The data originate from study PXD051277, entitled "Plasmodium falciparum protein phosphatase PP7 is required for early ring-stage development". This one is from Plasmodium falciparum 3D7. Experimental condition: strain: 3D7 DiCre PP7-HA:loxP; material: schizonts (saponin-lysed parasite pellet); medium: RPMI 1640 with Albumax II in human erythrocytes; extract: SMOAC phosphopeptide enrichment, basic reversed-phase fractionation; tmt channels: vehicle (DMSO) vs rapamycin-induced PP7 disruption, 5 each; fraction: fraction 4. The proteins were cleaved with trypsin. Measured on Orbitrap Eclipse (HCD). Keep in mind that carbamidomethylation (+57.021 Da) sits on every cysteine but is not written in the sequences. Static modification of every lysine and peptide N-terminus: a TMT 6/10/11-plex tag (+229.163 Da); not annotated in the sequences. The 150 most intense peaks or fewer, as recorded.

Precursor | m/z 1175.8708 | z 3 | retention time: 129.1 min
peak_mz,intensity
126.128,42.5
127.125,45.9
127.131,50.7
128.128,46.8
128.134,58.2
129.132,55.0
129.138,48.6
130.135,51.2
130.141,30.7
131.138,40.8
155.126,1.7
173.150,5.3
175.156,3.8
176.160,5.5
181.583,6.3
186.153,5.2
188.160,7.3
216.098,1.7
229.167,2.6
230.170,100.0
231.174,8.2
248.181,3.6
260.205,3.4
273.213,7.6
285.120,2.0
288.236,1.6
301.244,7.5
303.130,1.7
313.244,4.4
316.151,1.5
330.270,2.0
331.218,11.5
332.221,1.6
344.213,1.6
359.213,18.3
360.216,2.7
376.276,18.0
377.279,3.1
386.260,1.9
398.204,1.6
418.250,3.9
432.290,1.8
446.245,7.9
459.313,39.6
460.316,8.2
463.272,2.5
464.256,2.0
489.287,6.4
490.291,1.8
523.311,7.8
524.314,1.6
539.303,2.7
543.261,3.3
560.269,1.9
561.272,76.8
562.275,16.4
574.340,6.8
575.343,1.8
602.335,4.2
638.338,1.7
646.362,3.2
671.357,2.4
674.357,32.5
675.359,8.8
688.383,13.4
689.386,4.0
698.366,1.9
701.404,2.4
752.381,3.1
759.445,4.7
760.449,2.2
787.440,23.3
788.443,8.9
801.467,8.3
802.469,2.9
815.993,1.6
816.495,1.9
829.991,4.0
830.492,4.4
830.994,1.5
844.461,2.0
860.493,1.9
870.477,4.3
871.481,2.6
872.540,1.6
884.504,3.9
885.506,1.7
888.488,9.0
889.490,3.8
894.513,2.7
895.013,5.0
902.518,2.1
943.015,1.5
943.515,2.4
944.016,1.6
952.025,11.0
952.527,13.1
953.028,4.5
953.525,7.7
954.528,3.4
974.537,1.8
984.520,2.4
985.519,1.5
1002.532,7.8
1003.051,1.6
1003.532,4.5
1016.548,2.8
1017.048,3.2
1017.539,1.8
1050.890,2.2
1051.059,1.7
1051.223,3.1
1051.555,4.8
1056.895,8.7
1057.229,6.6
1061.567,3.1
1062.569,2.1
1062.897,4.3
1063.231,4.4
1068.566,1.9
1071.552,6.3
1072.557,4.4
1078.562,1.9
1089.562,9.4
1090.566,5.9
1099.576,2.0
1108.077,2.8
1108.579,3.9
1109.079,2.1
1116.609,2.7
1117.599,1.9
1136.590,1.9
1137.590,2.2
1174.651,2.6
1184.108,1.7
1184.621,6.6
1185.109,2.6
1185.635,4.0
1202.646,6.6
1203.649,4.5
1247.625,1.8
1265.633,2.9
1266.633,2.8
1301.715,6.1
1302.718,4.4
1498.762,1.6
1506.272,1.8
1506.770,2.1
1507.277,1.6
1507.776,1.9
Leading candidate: ESDLLTNSLVKEDES(ph)NS(ph)T(ph)INDM(ox)K
Assignment confidence: secure, 98%
Runners-up: none
Mods: phosphorylation on S15, phosphorylation on S17, phosphorylation on T18 and oxidation on M22 | Calculated mass: 3524.5892 Da | Intensity explained: 85% | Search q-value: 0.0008 | Order not shown by the fragments: S15-I19
Peak identities: 230.170 = tag ion | 561.272 = b3+ | 128.134 = reporter | 129.132 = reporter | 130.135 = reporter | 127.131 = reporter | 129.138 = reporter | 128.128 = reporter | 127.125 = reporter | 126.128 = reporter | 131.138 = reporter | 459.313 = y2-CH4SO+ | 674.357 = b4+ | 130.141 = reporter | 787.440 = b5+ | 359.213 = b1+ | 376.276 = y1+ | 562.275 = b3+ M+1 | 688.383 = y4-CH4SO+ | 952.527 = b13++ M+1 | 331.218 = a1+ | 952.025 = b13++ | 1089.562 = b8+ | 888.488 = b6+ | 788.443 = b5+ M+1 | 675.359 = b4+ M+1 | 801.467 = y5-CH4SO+ | 460.316 = y2-CH4SO+ M+1 | 231.174 = tag ion M+1 | 446.245 = b2+ | 1002.532 = b7+ | 523.311 = y2+ | 953.525 = b13++ M+3 | 574.340 = y3-CH4SO+ | 1202.646 = b9+ | 1071.552 = b8-H2O+ | 1301.715 = b10+ | 1090.566 = b8+ M+1 | 895.013 = b12++ M+1 | 759.445 = a5+ | 953.028 = b13++ M+2 | 1203.649 = b9+ M+1 | 1003.532 = b7+ M+1 | 830.492 = b11++ M+1 | 1302.718 = b10+ M+1 | 1072.557 = b8-H2O+ M+1 | 870.477 = b6-H2O+ | 602.335 = internal KED | 829.991 = b11++ | 689.386 = y4-CH4SO+ M+1 | 1108.579 = b16-H3PO4++ M+1 | 418.250 = a2+ | 889.490 = b6+ M+1 | 543.261 = b3-H2O+ | 646.362 = a4+ | 1017.048 = b14++ M+1 | 377.279 = y1+ M+1 | 1061.567 = a8+ | 752.381 = y4+ | 802.469 = y5-CH4SO+ M+1 | 1108.077 = b16-H3PO4++ | 1016.548 = b14++ | 894.513 = b12++ | 360.216 = b1+ M+1 | 1174.651 = a9+ | 871.481 = b6-H2O+ M+1 | 984.520 = b7-H2O+ | 701.404 = internal VKED | 943.515 = b13-NH3++ | 760.449 = a5+ M+1 | 1062.569 = a8+ M+1 | 1109.079 = b16-H3PO4++ M+2 | 285.120 = internal TNS-H2O | 860.493 = a6+ | 575.343 = y3-CH4SO+ M+1 | 974.537 = a7+ | 216.098 = internal TN | 1051.059 = b15-H3PO4++ | 638.338 = y3+ | 303.130 = internal TNS | 332.221 = a1+ M+1 | 524.314 = y2+ M+1 | 944.016 = b13-NH3++ M+1 | 830.994 = b11++ M+2 | 316.151 = internal SDL | 985.519 = b7-H2O+ M+1 | 943.015 = b13-H2O++